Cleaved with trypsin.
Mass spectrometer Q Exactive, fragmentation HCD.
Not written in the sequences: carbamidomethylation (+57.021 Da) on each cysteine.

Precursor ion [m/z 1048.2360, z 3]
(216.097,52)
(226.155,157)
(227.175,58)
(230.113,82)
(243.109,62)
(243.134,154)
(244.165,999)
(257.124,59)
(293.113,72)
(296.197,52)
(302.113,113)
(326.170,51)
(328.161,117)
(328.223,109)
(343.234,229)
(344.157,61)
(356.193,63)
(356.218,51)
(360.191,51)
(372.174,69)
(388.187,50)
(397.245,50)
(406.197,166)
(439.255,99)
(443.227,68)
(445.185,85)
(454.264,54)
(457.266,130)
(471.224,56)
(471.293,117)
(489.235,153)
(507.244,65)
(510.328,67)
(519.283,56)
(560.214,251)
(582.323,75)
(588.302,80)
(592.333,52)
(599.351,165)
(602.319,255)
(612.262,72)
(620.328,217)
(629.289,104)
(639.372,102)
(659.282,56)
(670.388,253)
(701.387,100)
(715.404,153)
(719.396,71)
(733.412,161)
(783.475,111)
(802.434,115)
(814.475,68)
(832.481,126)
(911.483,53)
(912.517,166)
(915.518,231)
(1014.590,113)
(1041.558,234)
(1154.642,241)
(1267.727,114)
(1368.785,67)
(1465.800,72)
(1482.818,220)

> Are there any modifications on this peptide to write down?
The answer is no.

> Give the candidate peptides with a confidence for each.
{"TLIEYLVTVGETQNVNTLLEELAQQVPK": "99%"}

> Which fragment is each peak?
216.10 int(NT) | 226.16 y2-H2O | 227.18 int(LI) | 230.11 int(TQ) | 243.11 int(QN) | 243.13 int(IE) | 244.17 y2 | 257.12 int(QQ) | 293.11 int(EY) | 328.16 int(NVN) | 328.22 b3 | 343.23 y3 | 344.16 int(TQN) | 356.19 int(QQV) | 356.22 int(LIE) | 372.17 int(LEE) | 388.19 int(IEY-H2O) | 406.20 int(IEY) | 439.26 b4-H2O | 443.23 int(TQNV) | 454.26 y4-NH3 | 457.27 b4 | 471.29 y4 | 519.28 int(LIEY) | 582.32 y5-NH3 | 592.33 a5 | 599.35 y5 | 602.32 b5-H2O | 620.33 b5 | 670.39 y6 | 715.40 b6-H2O | 733.41 b6 | 783.48 y7 | 814.48 b7-H2O | 832.48 b7 | 912.52 y8 | 915.52 b8-H2O | 1014.59 b9-H2O | 1041.56 y9 | 1154.64 y10 | 1267.73 y11 | 1368.79 y12 | 1465.80 y13-NH3 | 1482.82 y13